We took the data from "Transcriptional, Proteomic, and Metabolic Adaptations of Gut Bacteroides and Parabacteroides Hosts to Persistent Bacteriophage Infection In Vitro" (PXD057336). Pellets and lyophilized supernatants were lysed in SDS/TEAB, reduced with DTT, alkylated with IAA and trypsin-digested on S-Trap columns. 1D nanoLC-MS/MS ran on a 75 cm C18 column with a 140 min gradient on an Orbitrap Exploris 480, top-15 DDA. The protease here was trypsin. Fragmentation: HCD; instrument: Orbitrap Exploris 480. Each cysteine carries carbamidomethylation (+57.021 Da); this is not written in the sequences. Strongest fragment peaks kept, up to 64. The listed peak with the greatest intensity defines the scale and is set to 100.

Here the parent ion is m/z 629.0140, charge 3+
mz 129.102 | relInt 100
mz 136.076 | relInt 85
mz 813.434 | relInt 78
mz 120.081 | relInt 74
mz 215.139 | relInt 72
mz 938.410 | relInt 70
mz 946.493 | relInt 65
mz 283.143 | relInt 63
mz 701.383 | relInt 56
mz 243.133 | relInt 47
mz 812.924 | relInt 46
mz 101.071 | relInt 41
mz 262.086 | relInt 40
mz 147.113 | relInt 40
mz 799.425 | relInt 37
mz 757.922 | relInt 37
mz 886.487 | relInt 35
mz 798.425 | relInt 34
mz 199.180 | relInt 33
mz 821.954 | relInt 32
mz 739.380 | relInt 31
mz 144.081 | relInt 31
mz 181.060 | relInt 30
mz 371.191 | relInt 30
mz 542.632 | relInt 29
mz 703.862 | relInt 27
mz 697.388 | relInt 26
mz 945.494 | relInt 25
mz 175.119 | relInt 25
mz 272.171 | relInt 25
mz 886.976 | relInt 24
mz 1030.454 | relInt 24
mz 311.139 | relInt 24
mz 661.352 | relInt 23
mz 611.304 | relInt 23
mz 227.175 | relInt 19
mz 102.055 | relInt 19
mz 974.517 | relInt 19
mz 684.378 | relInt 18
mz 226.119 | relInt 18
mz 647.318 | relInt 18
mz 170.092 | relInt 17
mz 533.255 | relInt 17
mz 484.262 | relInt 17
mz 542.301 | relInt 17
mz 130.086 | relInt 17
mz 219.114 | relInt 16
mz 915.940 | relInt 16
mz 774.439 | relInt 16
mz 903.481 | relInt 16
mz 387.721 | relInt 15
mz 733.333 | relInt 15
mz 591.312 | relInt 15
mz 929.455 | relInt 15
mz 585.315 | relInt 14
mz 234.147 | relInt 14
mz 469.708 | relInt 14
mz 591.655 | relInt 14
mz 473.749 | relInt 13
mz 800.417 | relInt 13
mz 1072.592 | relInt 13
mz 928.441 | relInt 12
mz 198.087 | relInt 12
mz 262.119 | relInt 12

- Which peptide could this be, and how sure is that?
  LEQIGKELAELKEQEK
ID confidence: near certain, 99%
Next best: n/a

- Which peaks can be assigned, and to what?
  y1-H2O = 129.10, y14-NH3 2+ = 813.43, a2 = 215.14, y12 2+ = 701.38, b2 = 243.13, immonium Q = 101.07, y1 = 147.11, y13 2+ = 757.92, y15 2+ = 886.49, b7 = 798.43, y14 2+ = 821.95, b3 = 371.19, y5 = 661.35, immonium E = 102.06, y8 = 974.52, y4 = 533.26, y1-NH3 = 130.09, y6 = 774.44, y7 = 903.48, y6 2+ = 387.72

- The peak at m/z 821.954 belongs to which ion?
  At m/z 821.954 the ion is y14 2+, which denotes the last 14 residues (QIGKELAELKEQEK), charge 2+.

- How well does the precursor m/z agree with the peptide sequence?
  The error is -0.1 ppm relative to the theoretical m/z of 629.0141.

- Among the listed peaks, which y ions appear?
  y1, y4, y5, y6, y7, y8, y12, y13, y14 and y15.

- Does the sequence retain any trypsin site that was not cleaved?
  2 altogether: after K6 and K12.